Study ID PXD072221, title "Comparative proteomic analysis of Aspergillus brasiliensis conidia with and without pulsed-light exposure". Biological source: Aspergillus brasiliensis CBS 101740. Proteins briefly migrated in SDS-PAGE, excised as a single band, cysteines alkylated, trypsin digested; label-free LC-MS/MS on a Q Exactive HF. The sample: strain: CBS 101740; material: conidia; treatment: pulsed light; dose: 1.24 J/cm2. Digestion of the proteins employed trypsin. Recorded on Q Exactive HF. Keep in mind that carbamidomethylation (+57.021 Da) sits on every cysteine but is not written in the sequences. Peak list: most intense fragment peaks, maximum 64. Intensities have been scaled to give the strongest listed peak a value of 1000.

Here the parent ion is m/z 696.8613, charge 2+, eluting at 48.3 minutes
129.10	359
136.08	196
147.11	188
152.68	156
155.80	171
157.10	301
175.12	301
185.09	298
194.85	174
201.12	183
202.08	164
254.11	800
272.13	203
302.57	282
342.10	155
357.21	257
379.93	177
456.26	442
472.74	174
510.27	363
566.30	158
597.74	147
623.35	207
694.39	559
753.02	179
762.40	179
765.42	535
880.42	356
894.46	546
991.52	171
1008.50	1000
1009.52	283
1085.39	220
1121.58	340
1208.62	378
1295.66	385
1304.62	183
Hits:
#1 PSSINEAAITSFR, 99%
Modifications: none | Calculated monoisotopic mass: 1391.7045 Da | Precursor error: +2.5 ppm | Explained intensity: 60% | Bonds covered: 10 of 12 | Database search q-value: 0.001 | From protein: Phosphatidylserine decarboxylase (ASPBRDRAFT_49221, A0A1L9U396) | Taxon: Aspergillus brasiliensis | Observed mass: 1391.708 Da
Peak annotations: y1 +R 175.12 | y4 +TSF 510.27 | y5 +I 623.35 | y6 +A 694.39 | y7 +A 765.42 | y8 +E 894.46 | y9 +N 1008.50 | y10 +I 1121.58 | y11 +S 1208.62 | y12 +S 1295.66 | b2 +PS 185.09 | b3 +S 272.13 | b3-H2O 254.11 | a2 157.10 | internal SI 201.12 | internal AAIT 357.21